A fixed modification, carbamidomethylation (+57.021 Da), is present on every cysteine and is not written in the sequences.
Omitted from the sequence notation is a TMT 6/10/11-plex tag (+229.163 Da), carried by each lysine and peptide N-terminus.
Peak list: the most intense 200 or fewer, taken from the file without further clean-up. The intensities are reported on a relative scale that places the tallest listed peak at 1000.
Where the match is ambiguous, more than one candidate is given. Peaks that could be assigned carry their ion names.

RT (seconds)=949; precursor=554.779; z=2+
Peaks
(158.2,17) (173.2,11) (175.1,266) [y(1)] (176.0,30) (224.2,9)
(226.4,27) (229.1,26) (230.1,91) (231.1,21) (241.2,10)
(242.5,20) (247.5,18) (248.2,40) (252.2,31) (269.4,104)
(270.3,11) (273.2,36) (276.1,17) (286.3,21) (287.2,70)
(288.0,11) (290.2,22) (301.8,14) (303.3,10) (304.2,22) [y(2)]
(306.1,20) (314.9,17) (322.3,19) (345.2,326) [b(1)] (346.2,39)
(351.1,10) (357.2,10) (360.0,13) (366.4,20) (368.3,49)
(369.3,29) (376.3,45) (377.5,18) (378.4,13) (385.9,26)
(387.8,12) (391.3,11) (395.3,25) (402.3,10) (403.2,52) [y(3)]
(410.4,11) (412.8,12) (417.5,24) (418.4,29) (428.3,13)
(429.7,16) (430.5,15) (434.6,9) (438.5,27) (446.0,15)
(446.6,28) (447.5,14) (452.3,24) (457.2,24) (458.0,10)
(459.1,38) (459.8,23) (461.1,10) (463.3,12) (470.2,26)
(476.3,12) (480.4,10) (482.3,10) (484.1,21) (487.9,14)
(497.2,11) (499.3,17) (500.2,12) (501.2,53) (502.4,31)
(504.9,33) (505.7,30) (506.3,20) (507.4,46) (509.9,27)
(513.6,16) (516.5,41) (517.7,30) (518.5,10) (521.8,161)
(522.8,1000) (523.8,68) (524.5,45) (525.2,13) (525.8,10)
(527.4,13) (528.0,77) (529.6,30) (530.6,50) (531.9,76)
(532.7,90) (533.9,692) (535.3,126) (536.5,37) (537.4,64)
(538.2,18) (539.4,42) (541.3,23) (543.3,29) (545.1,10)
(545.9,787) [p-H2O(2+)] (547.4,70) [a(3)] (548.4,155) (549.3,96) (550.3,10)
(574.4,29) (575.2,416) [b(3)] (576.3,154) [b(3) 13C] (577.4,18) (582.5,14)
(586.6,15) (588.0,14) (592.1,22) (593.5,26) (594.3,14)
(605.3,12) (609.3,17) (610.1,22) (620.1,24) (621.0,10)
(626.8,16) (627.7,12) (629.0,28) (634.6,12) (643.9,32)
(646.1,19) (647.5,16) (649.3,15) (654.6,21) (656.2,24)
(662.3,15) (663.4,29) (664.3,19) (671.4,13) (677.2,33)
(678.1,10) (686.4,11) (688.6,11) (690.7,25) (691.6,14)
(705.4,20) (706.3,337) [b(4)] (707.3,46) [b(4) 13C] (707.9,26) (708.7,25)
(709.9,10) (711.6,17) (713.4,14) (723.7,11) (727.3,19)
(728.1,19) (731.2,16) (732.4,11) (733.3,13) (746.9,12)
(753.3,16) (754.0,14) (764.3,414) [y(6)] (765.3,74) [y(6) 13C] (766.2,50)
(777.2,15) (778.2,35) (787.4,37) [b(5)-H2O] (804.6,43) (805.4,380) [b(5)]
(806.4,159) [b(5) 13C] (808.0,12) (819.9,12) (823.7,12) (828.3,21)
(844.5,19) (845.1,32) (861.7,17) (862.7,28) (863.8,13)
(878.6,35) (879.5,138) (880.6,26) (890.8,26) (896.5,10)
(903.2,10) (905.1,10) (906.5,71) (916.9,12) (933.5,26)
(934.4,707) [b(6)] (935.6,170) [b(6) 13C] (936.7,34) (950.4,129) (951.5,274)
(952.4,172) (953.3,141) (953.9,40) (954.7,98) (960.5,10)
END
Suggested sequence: DTEMVER (0.99)
Calculated mass: 1107.5433 Da
Matched intensity: 38%
Backbone bonds with an ion: 5 of 6
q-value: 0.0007

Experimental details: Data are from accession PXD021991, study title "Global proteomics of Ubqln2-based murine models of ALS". The study's record names Homo sapiens and Mus musculus. Recorded for this sample: material: hippocampus; tmt channels: Ubqln2 knockout and wild type littermates mixed; method: TMT10-plex SPS-MS3, Orbitrap Fusion; fraction: 4. Protein cleavage by trypsin. MS/MS fragmentation: CID. The fragment scans are low resolution (about ±0.5 m/z).